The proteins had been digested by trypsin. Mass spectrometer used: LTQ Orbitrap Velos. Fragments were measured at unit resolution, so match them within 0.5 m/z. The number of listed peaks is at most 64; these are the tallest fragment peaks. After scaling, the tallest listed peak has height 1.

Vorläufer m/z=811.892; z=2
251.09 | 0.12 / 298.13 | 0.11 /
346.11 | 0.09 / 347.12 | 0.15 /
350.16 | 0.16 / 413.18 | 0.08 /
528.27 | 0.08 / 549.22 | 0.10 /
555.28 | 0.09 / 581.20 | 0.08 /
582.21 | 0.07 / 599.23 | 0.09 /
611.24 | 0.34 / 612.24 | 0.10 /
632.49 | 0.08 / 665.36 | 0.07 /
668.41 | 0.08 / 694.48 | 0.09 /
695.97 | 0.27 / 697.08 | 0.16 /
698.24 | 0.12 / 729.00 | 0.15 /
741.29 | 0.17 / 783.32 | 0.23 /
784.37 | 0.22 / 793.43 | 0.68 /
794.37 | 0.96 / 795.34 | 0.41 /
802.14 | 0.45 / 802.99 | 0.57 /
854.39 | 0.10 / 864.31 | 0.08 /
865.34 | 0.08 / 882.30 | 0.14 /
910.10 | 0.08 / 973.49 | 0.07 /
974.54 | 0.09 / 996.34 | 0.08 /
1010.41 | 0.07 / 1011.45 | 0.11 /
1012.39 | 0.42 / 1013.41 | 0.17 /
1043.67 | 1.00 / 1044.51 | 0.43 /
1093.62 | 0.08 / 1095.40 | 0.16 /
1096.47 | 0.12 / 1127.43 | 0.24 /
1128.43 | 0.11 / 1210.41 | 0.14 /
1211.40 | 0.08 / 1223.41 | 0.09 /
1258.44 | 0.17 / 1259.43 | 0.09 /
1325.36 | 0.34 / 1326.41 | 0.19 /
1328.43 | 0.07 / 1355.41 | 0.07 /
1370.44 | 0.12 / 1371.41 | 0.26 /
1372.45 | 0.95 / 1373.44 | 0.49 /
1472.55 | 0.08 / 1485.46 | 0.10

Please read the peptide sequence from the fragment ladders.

The precursor at m/z 811.892, charge 2+, has a neutral mass of 1621.769 Da.

y ions: C-terminus first, starting mass water plus a proton (19.018):
y? 298.13: +279.11 = a gap of unknown composition
y? 413.18: +115.05 = D
y? 528.27: +115.09 = D
y? 741.29: +213.02 = maybe G + R, or N + V; order not shown
y? 854.39: +113.10 = L/I
y? 1012.39: +158.00 = maybe A + S, or G + T; order not shown
y? 1127.43: +115.04 = D
y? 1258.44: +131.01 = M
y? 1372.45: +114.01 = N
y? 1485.46: +113.01 = L/I
Intact peptide (MH+) less the final y ion: 137.32 = H

b ladder (N-terminus first), start = proton (1.007):
b2 251.09: +250.08 = maybe H + L/I, or S + Y; order not shown
b? 611.24: +360.15 = a gap of unknown composition
b? 882.30: +271.06 = maybe D + R; order not shown
b? 996.34: +114.04 = N
b? 1095.40: +99.06 = V
b? 1210.41: +115.01 = D
b? 1325.36: +114.95 = D
b? 1472.55: +147.19 = F
Interval from the last b ion to the full peptide (MH+ less H2O): 132.22 = a gap of unknown composition

Putting the steps together: HLNMD<gap 158.00>LNVDDF<gap 132.22>. This is not a full sequence. Leu and Ile weigh the same, so both are written L.

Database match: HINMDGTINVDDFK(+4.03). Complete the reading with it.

Gap 158.00 -> GT (158.069)
Gap 132.22 -> K(+4.03) (132.120)
Calculated mass 1621.771 Da; observed 1621.769 Da.

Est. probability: 0.99
Annotation: 251.09 -> b2, 298.13 -> y2, 347.12 -> b3-H2O, 413.18 -> y3, 528.27 -> y4, 555.28 -> y10-H2O^2+, 611.24 -> b5, 612.24 -> b5 13C, 741.29 -> y6, 802.99 -> prec-H2O^2+, 854.39 -> y7, 864.31 -> b8-H2O, 865.34 -> b8-NH3, 882.30 -> b8, 996.34 -> b9, 1012.39 -> y9, 1013.41 -> y9 13C, 1095.40 -> b10, 1096.47 -> b10 13C, 1127.43 -> y10, 1128.43 -> y10 13C, 1210.41 -> b11, 1211.40 -> b11 13C, 1258.44 -> y11, 1259.43 -> y11 13C, 1325.36 -> b12, 1326.41 -> b12 13C, 1355.41 -> y12-NH3, 1372.45 -> y12, 1373.44 -> y12 13C, 1472.55 -> b13, 1485.46 -> y13